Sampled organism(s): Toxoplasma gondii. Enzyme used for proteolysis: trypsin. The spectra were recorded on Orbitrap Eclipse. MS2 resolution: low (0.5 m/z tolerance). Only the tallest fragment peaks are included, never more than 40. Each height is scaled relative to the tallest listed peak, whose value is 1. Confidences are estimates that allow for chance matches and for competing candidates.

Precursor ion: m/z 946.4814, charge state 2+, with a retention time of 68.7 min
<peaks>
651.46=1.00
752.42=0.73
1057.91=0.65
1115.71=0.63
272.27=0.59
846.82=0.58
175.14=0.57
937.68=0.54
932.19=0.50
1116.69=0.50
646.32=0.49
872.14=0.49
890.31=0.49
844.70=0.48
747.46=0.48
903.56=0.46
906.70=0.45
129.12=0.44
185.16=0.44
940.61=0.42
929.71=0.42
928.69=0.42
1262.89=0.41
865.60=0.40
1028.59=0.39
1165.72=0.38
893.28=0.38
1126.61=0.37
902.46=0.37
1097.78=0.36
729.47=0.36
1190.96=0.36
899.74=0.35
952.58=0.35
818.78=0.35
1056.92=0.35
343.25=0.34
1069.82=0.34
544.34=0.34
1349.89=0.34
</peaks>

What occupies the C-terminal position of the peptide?
Arginine, i.e. R.

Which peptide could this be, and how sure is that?
LSPSASSFSYLTPQGPPR 0.99

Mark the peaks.
y(1) 175.14
y(2) 272.27
y(6) 651.46
y(7) 752.42
y(8) 865.60
y(17)²⁺ 890.31
precursor-H2O²⁺ 937.68
y(9) 1028.59
y(10) 1115.71
y(10) 13C 1116.69
y(11) 1262.89
y(12) 1349.89

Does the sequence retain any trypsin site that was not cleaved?
None present.